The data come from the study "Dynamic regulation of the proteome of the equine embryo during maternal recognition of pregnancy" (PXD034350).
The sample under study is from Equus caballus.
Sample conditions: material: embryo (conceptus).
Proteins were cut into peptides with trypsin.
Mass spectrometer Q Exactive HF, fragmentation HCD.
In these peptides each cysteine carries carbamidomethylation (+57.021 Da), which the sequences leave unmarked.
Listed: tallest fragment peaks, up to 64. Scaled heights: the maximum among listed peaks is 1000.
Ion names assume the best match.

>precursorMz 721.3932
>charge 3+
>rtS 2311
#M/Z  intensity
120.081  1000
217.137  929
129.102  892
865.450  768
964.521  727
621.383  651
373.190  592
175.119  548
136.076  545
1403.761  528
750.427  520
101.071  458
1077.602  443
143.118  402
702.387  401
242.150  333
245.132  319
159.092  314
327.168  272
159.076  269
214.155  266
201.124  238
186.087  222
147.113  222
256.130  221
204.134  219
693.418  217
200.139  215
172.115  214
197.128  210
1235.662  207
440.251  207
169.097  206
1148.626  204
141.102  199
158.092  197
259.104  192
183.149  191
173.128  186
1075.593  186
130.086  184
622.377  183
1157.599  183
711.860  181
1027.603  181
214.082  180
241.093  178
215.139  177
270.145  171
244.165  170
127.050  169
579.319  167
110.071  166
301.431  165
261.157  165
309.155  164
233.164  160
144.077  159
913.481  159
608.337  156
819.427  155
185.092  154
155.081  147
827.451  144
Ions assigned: 175.119: y1, 621.383: y5, 750.427: y6, 865.450: y7, 964.521: y8, 1077.602: y9, 1235.662: y11, 1403.761: y13, 702.387: y13++, 245.132: b2, 373.190: b3, 158.092: y1-NH3, 217.137: a2, 256.130: internal-PAS, 270.145: internal-ATP, 327.168: internal-PASA, 440.251: internal-PASAL, 101.071: imm Q, 110.071: imm H
Likeliest peptide: MIQLTATPASALVDEPVHIR
Probability: 99%
Modified residues: none | Calculated monoisotopic mass: 2161.1565 Da | Precursor error: +0.6 ppm | Cleavages seen: 10 of 19 | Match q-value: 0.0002 | Neutral mass: 2161.158 Da | Order not shown by the fragments: M1-I2, L4-T7, P8-A9, S10-A11, P16-I19